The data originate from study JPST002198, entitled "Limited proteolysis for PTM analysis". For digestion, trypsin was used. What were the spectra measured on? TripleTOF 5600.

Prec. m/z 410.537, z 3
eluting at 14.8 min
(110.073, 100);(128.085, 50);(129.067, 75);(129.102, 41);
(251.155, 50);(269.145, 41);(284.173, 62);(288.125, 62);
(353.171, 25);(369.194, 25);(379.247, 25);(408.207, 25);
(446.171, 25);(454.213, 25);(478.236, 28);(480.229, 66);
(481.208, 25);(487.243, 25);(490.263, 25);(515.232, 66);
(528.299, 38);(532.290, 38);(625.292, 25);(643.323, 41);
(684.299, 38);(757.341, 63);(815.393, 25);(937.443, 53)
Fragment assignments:
284.17	y2
528.30	y4
643.32	y5
815.39	y7
408.21	y7++
487.24	y9++
129.10	y1-H2O
379.25	y3-H2O
478.24	y9-H2O++
684.30	b7-H2O
110.07	imm. H
Match: QQGTTADMIHK
Probability: 99%
Molecular formula: C50H84N16O18S
Intensity explained: 38%
Bonds covered: 5 of 10
Source protein: Oxaloacetate tautomerase YcgM (ycgM, P76004)
Residues: 158-168
Residues whose order the peaks leave open: G3-T4, T5-A6, M8-I9, H10-K11